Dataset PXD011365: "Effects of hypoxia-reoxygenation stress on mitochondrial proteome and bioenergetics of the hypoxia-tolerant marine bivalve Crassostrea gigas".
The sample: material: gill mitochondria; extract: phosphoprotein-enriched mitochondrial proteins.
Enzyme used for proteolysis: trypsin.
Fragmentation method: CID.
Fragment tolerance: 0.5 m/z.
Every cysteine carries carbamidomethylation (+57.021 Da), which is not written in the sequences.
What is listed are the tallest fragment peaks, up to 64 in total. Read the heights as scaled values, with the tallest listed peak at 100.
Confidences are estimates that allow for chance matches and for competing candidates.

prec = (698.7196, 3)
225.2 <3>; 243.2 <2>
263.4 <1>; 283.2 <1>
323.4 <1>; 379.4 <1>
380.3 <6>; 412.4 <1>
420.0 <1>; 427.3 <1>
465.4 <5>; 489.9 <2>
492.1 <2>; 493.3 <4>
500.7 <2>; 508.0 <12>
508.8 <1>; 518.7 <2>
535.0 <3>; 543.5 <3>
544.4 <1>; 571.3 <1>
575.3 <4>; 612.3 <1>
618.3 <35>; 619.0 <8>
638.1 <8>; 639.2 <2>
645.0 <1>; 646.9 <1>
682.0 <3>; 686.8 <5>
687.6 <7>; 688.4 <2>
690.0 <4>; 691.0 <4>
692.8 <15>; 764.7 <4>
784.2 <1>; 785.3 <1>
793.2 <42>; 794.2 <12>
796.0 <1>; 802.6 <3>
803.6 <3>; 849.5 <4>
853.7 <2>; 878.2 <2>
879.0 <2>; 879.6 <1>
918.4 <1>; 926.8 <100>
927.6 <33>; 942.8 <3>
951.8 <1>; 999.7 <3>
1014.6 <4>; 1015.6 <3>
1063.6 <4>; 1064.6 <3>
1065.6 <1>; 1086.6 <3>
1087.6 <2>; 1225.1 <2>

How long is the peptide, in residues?
19 residues in total.

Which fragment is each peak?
{"926.8": "y17^2+", "793.2": "y14^2+", "618.3": "y17^3+", "692.8": "p-18^3+", "508.0": "y9^2+", "380.3": "b4-17", "1063.6": "b10-17", "691.0": "y12^2+", "1014.6": "y9", "849.5": "y15^2+", "764.7": "y13^2+", "575.3": "y5", "493.3": "b5-17", "225.2": "b2-18", "1015.6": "y9 iso1", "802.6": "y7", "682.0": "y12-18^2+", "1064.6": "b10-17 iso1", "878.2": "y16^2+", "243.2": "b2"}

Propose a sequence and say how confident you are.
QNPGIGFRPIPDVQSTLVR - 0.99

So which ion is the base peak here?
Assignment for m/z 926.8: y17^2+, i.e. the last 17 residues (PGIGFRPIPDVQSTLVR), charge 2+.

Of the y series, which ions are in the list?
y5, y7, y9, y12, y13, y14, y15, y16 and y17.

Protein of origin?
Putative sodium/potassium-transporting ATPase subunit beta-2 (CGI_10028508, K1R7J6), residues 94 to 112; it is shared, with other genes numbering 3.

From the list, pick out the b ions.
b2.